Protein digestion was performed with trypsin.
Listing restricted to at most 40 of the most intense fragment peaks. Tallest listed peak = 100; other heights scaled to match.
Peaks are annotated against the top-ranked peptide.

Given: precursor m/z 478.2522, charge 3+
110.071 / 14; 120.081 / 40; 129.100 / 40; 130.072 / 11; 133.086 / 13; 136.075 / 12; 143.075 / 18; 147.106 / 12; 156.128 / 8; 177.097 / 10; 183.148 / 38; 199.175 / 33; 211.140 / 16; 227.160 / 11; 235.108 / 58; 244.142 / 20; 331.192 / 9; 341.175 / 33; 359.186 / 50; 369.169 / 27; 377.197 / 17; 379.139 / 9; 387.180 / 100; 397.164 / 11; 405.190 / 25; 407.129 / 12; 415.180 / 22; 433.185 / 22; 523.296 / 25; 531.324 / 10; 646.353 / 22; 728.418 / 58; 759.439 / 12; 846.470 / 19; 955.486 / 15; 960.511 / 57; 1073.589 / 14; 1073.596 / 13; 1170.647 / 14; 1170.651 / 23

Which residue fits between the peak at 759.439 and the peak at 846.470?
Observed difference: 87.031. Matching residue: serine (S). Residue mass: 87.032.

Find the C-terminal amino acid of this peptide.
Arginine, written R.

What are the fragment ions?
immonium F: 120.081
a2+: 235.108
y4+: 531.324
y5+: 646.353
y6+: 759.439
y7+: 846.470
y8+: 960.511
y9+: 1073.596
y10+: 1170.647

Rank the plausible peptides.
1. DFPLNSIDEVKR (99%)

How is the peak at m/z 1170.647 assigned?
The peak at m/z 1170.647 belongs to y10+, i.e. the last 10 residues (PLNSIDEVKR), charge 1+.

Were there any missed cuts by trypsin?
1, namely after K11.